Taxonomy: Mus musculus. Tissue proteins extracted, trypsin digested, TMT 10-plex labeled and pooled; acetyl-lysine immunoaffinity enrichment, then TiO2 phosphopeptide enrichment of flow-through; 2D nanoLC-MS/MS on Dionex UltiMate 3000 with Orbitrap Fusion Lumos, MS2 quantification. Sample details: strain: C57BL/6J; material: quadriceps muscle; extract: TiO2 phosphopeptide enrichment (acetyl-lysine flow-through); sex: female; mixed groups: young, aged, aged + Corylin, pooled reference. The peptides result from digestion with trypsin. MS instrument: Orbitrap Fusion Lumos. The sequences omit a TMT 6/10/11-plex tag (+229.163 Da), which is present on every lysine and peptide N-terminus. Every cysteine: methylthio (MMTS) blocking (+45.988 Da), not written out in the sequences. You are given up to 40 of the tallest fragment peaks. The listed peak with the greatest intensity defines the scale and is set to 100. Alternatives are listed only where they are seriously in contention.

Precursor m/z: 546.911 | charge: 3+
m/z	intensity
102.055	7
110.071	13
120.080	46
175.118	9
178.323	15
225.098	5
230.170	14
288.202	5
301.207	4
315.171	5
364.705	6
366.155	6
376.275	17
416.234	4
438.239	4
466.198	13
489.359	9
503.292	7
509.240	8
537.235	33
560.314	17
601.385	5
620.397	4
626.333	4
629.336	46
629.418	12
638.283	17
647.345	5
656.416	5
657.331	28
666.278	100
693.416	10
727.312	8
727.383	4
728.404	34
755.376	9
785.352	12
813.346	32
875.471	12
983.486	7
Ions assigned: 175.118 (y1), 288.202 (y2), 503.292 (y4), 560.314 (y5), 727.312 (y6), 466.198 (b2), 537.235 (b3), 666.278 (b4), 813.346 (b5), 629.336 (y6-H3PO4), 315.171 (y6-H3PO4 2+), 728.404 (y7-H3PO4), 364.705 (y7-H3PO4 2+), 875.471 (y8-H3PO4), 438.239 (y8-H3PO4 2+), 509.240 (a3), 638.283 (a4), 785.352 (a5), 102.055 (Imm-E), 120.080 (Imm-F), 230.170 (whole tag)
Best match: SCAEFVS(+79.97)GSQLR
Probability correct: 0.99
Lower-ranked matches: nothing close
PTMs: phosphorylation on S7
Theoretical neutral mass: 1637.7146 Da
Matched intensity: 73%
Backbone bonds with an ion: 9 of 11
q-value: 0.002
Protein match: ATP synthase peripheral stalk subunit d, mitochondrial (Atp5pd, Q9DCX2)
Residues: 100-111
Observed mass: 1637.711 Da